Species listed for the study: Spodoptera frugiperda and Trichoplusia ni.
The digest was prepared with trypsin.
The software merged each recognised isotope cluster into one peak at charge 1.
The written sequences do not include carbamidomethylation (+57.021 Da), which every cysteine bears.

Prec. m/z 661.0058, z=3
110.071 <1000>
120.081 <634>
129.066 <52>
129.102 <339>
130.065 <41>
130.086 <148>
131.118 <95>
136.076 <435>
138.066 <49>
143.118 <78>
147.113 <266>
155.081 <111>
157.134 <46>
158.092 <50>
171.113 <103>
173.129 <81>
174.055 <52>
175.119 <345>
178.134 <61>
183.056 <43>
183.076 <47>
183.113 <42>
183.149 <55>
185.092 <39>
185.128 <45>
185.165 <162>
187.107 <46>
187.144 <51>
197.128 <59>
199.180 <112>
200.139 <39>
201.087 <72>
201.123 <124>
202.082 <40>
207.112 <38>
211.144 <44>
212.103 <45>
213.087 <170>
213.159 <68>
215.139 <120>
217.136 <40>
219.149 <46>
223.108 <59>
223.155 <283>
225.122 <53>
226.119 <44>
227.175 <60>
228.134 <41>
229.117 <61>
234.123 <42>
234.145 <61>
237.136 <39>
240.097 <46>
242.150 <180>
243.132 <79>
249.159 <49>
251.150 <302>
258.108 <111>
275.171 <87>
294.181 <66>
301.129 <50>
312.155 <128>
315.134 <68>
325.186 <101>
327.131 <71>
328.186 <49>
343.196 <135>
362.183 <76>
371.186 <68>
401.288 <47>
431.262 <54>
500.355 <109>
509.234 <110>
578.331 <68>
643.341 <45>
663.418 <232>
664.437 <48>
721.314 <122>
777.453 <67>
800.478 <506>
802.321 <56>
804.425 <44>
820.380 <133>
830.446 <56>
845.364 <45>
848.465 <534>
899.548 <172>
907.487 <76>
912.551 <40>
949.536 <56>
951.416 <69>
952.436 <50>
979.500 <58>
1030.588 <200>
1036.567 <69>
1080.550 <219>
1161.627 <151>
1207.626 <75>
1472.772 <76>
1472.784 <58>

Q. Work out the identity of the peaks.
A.
* 175.119 = y1
* 401.288 = y3
* 500.355 = y4
* 663.418 = y5
* 800.478 = y6
* 899.548 = y7
* 1030.588 = y8
* 1161.627 = y9
* 1472.772 = y12
* 251.150 = b2
* 509.234 = b4
* 721.314 = b6
* 820.380 = b7
* 951.416 = b8
* 158.092 = y1-NH3
* 362.183 = b3-H2O
* 223.155 = a2
* 312.155 = int PDV
* 110.071 = imm H
* 136.076 = imm Y

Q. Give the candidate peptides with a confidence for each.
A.
1) HLEEPDVMMVHYVLLR (99%)

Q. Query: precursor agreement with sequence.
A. The theoretical value, m/z 661.0060, yields a relative error of -0.3 ppm.